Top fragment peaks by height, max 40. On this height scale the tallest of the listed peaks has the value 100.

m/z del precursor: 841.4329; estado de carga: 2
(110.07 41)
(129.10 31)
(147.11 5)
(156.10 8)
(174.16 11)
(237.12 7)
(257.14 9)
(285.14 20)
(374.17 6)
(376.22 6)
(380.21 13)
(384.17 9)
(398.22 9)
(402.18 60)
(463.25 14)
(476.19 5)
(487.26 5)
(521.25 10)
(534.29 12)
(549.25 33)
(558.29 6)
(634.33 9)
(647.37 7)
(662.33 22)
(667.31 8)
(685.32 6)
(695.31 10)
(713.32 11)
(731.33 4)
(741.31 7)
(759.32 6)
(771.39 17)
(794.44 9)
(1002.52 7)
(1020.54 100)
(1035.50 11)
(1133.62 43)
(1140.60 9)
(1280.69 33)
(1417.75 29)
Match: TYHFLPEFLASTQK (prob. 0.99)
Modified residues: none
Matched intensity: 83%
Cleavages seen: 10 of 13
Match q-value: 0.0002
Neutral mass: 1680.851 Da
Assigned peaks:
m/z 147.11: y1 +K
m/z 376.22: y3 +TQ
m/z 463.25: y4 +S
m/z 534.29: y5 +A
m/z 647.37: y6 +L
m/z 794.44: y7 +F
m/z 1020.54: y9 +PE
m/z 1133.62: y10 +L
m/z 1280.69: y11 +F
m/z 1417.75: y12 +H
m/z 402.18: b3 +TYH
m/z 549.25: b4 +F
m/z 662.33: b5 +L
m/z 1035.50: b8 +PEF
m/z 129.10: y1-H2O
m/z 1002.52: y9-H2O
m/z 384.17: b3-H2O
m/z 237.12: a2
m/z 521.25: a4
m/z 634.33: a5
m/z 257.14: HF-CO internal
m/z 285.14: HF internal
m/z 374.17: PEF internal
m/z 398.22: HFL internal
m/z 487.26: FLPE internal
m/z 558.29: PEFLA internal
m/z 110.07: immonium H

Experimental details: Proteins were digested with trypsin.